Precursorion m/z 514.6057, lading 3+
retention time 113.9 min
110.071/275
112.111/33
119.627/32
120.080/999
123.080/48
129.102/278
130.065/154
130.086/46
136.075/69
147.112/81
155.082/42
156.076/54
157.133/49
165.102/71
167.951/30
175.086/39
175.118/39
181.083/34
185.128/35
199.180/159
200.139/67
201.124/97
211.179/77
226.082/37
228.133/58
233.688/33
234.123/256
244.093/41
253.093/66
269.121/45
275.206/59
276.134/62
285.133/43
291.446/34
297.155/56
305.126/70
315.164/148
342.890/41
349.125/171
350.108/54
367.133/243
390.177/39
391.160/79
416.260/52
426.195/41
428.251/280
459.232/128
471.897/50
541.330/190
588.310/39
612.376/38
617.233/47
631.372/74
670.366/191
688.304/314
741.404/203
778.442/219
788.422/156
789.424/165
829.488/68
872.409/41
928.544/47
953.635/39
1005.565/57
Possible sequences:
1. KADLIEAINDHFGV (99%)
Modifications: none
Elemental formula: C69H108N18O22
Error: +4.3 ppm
Cleavages seen: 8 of 13
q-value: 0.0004
Neutral mass: 1540.795 Da
Order not fixed by the main ion series: K1-A2, N9-D10, H11-V14
Peak labels:
- 459.232: y4
- 688.304: y6 +ND
- 872.409: y8 +AI
- 200.139: b2 +KA
- 315.164: b3 +D
- 428.251: b4 +L
- 541.330: b5 +I
- 670.366: b6 +E
- 741.404: b7 +A
- 297.155: b3-H2O
- 157.133: int. AI-CO
- 185.128: int. AI
- 228.133: int. IN
- 253.093: int. DH
- 285.133: int. HF
- 367.133: int. NDH
- 110.071: imm H
- 120.080: imm F

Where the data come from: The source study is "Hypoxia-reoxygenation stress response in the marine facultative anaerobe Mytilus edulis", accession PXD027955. Origin (species): Mytilus edulis. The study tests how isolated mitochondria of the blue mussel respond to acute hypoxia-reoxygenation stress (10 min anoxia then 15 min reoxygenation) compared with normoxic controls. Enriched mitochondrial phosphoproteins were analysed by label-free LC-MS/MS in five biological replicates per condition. Recorded for this sample: material: digestive gland mitochondria; extract: phosphoprotein enrichment; treatment: normoxic control. Digestion was done with trypsin. MS used: Q Exactive.